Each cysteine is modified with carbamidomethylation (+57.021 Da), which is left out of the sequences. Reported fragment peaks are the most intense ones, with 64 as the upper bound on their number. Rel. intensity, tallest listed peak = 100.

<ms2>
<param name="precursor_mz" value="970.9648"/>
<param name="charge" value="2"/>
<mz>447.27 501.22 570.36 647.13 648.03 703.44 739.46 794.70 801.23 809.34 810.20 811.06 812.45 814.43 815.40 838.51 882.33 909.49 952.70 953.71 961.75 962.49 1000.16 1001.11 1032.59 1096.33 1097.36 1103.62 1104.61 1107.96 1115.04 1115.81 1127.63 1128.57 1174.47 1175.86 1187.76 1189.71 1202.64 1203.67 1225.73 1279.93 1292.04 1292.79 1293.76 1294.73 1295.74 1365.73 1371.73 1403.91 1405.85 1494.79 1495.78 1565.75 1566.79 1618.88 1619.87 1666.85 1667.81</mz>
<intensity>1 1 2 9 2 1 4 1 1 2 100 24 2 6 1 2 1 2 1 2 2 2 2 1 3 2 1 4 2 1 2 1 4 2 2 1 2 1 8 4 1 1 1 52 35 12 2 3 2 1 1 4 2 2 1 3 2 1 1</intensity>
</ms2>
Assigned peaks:
y6	739.46
y7	838.51
y8	909.49
y10	1127.63
b6	570.36
b8	814.43
b10	1032.59
b11	1103.62
b12	1202.64
b13	1365.73
b14	1494.79
b15	1565.75
b16	1666.85
b8 iso1	815.40
b11 iso1	1104.61
y10 iso1	1128.57
b12 iso1	1203.67
b14 iso1	1495.78
b15 iso1	1566.79
b16 iso1	1667.81
Ranking:
#1 ALGRGDEDFAAVYEATQK - 90%
Molecular formula: C84H129N23O30 | Calculated monoisotopic mass: 1939.9276 Da | Share of listed intensity explained: 17% | Source protein: Uncharacterized protein (CHLRE_11g467617v5, A0A2K3D7G8) | Residues: 276-293 | Taxon: Chlamydomonas reinhardtii | Precursor neutral mass: 1939.915 Da | Order not shown by the fragments: A1-D6, E7-D8, F9-A10, Q17-K18

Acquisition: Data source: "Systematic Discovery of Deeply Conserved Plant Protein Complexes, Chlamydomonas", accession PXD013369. Sample from Chlamydomonas reinhardtii. The peptides come from proteins digested with trypsin. Expect fragment mass errors of up to 0.5 m/z.